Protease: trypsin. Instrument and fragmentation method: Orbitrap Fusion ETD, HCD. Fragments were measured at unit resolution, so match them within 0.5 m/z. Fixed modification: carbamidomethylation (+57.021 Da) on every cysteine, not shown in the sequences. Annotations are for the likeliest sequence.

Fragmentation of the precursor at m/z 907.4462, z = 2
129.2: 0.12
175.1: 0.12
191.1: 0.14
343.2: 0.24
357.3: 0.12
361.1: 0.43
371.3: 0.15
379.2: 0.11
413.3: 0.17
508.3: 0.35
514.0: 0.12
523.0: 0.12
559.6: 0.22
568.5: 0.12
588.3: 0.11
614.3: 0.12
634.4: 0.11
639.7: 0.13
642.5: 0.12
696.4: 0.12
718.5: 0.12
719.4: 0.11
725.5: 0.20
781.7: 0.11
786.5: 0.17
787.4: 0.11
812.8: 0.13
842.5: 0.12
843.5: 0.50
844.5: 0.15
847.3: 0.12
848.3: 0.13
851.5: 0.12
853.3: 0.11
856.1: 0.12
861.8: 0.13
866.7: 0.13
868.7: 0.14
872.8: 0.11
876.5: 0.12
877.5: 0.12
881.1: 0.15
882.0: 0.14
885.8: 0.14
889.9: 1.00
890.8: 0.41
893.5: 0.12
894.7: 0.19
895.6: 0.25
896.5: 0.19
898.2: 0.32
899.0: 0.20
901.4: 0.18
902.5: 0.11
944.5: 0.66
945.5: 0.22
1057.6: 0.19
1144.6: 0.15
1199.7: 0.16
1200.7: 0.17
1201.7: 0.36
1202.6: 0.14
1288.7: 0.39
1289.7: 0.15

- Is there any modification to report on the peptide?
  Yep: carbamylation on the N-terminus.

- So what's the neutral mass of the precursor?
  That works out to 1812.878 Da: (m/z − 1.00728) × 2.

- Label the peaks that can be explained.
  175.1 -> y1, 191.1 -> b1, 361.1 -> b3-H2O, 379.2 -> b3, 413.3 -> y3, 508.3 -> b4-H2O, 718.5 -> y13²⁺, 786.5 -> y6, 787.4 -> y6 M+1, 842.5 -> a8, 843.5 -> y7, 844.5 -> y7 M+1, 898.2 -> parent-H2O²⁺, 944.5 -> y8, 945.5 -> y8 M+1, 1057.6 -> y9, 1144.6 -> y10, 1201.7 -> y11, 1202.6 -> y11 M+1, 1288.7 -> y12, 1289.7 -> y12 M+1

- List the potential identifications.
  (+43.01)-FSTFSGSITGPLYTHR
P(correct): 85%
Also possible: something unlisted (prob. 15%)

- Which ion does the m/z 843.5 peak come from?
  m/z 843.5, ion y7, the last 7 residues (GPLYTHR), charge 1+.